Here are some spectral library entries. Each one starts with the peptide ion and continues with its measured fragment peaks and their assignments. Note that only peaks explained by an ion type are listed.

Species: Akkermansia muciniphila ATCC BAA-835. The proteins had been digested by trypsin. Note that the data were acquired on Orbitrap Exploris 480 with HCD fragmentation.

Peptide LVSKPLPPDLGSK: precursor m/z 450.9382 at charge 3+
129.1021	66	y1-H2O+
130.0863	4	y1-NH3+
147.1125	6	y1+
183.1490	18	int PL-CO
185.1647	65	a2+
211.1437	12	int PL
213.0875	6	int PD
213.1592	17	b2+
216.1343	27	y2-H2O+
234.1471	3	y2+
291.1667	9	y3+
310.1414	4	int PPD
313.1881	4	int SKP
339.2403	3	int KPL
357.1945	47	y7++
383.1916	4	int PDLG
404.2505	30	y4+
426.2687	6	int SKPL
428.2837	3	b4+
462.2618	9	y9++
470.2260	3	int PDLGS
497.3464	3	a5+
519.2769	12	y5+
525.3378	4	b5+
526.3086	9	y10++
569.8293	5	y11++
598.3200	6	y6-H2O+
616.3296	81	y6+
619.3635	4	y12++
620.4133	6	b6-H2O+
695.3698	7	y7-H2O+
713.3821	100	y7+
826.4689	6	y8+
923.5212	50	y9+
Confidence: 0.99

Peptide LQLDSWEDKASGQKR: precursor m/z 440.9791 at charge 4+
101.0712	6	Q immonium
159.0916	36	W immonium
175.1189	21	y1+
201.1234	17	int LD-CO
214.1550	11	a2+
225.1232	22	b2-NH3+
229.1184	20	int LD
242.1497	34	b2+
246.1241	11	int SW-CO
274.1187	8	int SW
288.1678	6	y5++
316.1489	7	int LDS
387.7328	23	y7++
402.2064	8	y10+++
431.2159	14	y11+++
436.7321	6	y8-NH3++
445.2458	37	y8++
469.5565	11	y12+++
488.2939	17	y4+
500.7617	36	y9-H2O++
507.2556	15	y13+++
509.7675	60	y9++
575.3253	47	y5+
594.2927	7	y10-NH3++
602.8070	46	y10++
694.8297	19	y12-H2O++
703.8358	100	y12++
751.3726	63	y13-H2O++
760.3807	7	y13++
774.4587	12	y7+
889.4830	17	y8+
1018.5280	10	y9+
Confidence: 0.99

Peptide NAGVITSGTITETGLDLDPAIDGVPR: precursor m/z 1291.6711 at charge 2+
175.1193	4	y1+
186.0872	16	b2+
228.1337	3	int AGV
243.1085	24	b3+
272.1715	28	y2+
314.1815	11	a4+
325.1501	3	b4-NH3+
342.1768	47	b4+
427.2665	3	a5+
428.2618	36	y4+
438.2357	5	b5-NH3+
455.2613	12	b5+
528.3116	3	a6+
538.3026	5	b6-H2O+
539.2841	5	b6-NH3+
543.2878	20	y5+
556.3100	11	b6+
625.3303	5	b7-H2O+
643.3458	3	b7+
656.3718	7	y6+
682.3506	3	b8-H2O+
727.4088	3	y7+
783.3998	12	b9-H2O+
801.4094	7	b9+
824.4625	100	y8+
896.4828	11	b10-H2O+
914.5021	4	b10+
939.4884	16	y9+
997.5319	3	b11-H2O+
1015.5471	3	b11+
1052.5729	15	y10+
1126.5765	3	b12-H2O+
1167.5955	16	y11+
1245.6267	3	b13+
1280.6826	5	y12+
1282.6689	3	prec-H2O++
1337.7075	21	y13+
1438.7545	22	y14+
1567.7998	9	y15+
1668.8496	24	y16+
1882.9734	2	y18+
1939.9943	5	y19+
2027.0360	5	y20+
Confidence: 0.99